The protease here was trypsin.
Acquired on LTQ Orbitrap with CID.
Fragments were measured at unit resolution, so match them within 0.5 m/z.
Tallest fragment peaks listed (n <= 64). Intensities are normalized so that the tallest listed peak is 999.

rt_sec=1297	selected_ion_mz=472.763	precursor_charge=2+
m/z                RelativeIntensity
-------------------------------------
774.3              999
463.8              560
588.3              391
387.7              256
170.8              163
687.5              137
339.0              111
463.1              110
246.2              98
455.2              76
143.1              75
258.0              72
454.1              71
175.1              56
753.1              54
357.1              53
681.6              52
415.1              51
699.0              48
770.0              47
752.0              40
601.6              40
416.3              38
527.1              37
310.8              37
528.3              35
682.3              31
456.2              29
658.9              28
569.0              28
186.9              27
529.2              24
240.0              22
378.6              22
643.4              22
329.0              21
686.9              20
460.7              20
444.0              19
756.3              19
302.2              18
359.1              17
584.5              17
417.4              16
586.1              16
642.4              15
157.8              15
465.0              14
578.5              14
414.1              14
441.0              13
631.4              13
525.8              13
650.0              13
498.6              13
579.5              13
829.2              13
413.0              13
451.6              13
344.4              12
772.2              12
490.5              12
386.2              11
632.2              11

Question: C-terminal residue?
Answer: Arginine, i.e. R.

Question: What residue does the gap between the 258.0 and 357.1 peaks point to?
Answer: For a gap of 99.1, the match is valine (V), with residue mass 99.1.

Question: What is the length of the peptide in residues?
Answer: 9 residues.

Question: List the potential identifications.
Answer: GISVDNIAR (prob. 99%)

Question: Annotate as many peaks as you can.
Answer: a2 = 143.1, b2 = 170.8, y1 = 175.1, b3-H2O = 240.0, y2 = 246.2, b3 = 258.0, b4-H2O = 339.0, b4 = 357.1, y7(2+) = 387.7, b5-H2O = 454.1, parent-H2O(2+) = 463.8, b6-NH3 = 569.0, y5 = 588.3, b7-NH3 = 682.3, y6 = 687.5, y7 = 774.3

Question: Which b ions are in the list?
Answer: b2, b3 and b4.

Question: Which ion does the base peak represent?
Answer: Assignment for m/z 774.3: y7, i.e. the last 7 residues (SVDNIAR), charge 1+.

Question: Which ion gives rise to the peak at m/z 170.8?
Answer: That peak, m/z 170.8, is b2: the first 2 residues (GI), charge 1+.